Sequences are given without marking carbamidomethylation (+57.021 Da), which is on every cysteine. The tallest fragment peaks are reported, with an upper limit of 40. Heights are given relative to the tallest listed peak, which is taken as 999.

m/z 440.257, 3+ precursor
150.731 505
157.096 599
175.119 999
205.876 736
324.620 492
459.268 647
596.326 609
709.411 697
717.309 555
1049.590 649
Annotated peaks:
* 175.119 = y1 +R
* 459.268 = y4 +GLN
* 596.326 = y5 +H
* 709.411 = y6 +I
* 157.096 = a2
Interpretation: PSIQALIHGLNR
Est. probability: 90%
PTMs: none
Molecular formula: C58H99N19O16
Calculated mass: 1317.7517 Da
Explained intensity: 55%
Bonds covered: 4 of 11
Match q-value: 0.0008
From protein: 26S proteasome non-ATPase regulatory subunit 14 (rpn-11, O76577)
Residues: 189-200
Protein's organism: Caenorhabditis elegans
Precursor neutral mass: 1317.749 Da
Order taken from the database: P1-L6, G9-N11

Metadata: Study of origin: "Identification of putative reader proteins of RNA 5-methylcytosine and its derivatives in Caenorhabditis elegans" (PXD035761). Species: Caenorhabditis elegans. Sample conditions: material: whole worm lysate, RNA bait pulldown; time: gravid adult; medium: NGM plates with E. coli HB101. The proteins had been digested by trypsin. The peptides were measured on Q Exactive. Charge deconvolution was applied to those fragments whose charge was readable.